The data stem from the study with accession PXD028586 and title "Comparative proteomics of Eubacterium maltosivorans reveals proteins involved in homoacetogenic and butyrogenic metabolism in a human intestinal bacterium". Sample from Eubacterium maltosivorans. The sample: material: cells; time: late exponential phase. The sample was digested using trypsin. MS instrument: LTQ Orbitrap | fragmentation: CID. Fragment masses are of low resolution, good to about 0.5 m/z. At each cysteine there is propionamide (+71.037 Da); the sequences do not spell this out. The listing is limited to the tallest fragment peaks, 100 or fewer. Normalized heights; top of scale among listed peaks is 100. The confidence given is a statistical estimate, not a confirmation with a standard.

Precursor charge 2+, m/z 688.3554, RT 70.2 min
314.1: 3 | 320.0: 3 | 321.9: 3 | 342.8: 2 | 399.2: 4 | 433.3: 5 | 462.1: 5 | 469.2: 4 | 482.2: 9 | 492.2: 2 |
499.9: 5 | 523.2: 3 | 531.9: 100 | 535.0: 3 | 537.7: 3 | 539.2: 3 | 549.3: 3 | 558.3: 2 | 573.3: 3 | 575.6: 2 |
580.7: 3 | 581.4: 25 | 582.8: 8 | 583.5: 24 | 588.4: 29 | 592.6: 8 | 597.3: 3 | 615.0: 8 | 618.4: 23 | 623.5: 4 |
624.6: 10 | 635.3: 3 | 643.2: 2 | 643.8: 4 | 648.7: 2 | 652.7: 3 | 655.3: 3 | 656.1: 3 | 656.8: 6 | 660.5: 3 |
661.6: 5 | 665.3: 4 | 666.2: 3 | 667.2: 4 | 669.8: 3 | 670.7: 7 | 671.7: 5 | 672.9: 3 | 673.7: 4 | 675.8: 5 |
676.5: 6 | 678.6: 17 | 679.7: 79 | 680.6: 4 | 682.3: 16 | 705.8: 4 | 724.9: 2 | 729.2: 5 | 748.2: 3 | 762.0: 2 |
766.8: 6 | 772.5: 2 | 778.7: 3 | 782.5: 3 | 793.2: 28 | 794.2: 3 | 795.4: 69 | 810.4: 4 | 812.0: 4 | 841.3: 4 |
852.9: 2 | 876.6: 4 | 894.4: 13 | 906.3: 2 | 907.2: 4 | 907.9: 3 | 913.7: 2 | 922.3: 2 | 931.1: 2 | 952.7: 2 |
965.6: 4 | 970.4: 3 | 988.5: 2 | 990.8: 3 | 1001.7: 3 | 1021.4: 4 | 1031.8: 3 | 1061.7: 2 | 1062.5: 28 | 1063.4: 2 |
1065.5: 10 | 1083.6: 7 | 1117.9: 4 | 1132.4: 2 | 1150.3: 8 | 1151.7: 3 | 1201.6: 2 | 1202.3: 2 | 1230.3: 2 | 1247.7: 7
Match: AELPAVIVNM(ox)M(ox)R
Estimated probability: 0.99
Mods: oxidation on M10 and oxidation on M11 | Elemental formula: C58H102N16O18S2 | Monoisotopic mass: 1374.6999 Da | Precursor mass error: -2.7 ppm | Intensity explained: 53% | Cleavages seen: 8 of 11 | Observed mass: 1374.696 Da
Assigned peaks:
469.2: y3
682.3: y5
795.4: y6
894.4: y7
1062.5: y9
531.9: y9²⁺
588.4: y10²⁺
314.1: b3
482.2: b5
581.4: b6
793.2: b8
1201.6: b11
665.3: y5-NH3
679.7: prec-H2O²⁺
794.2: b8+i
1063.4: y9+i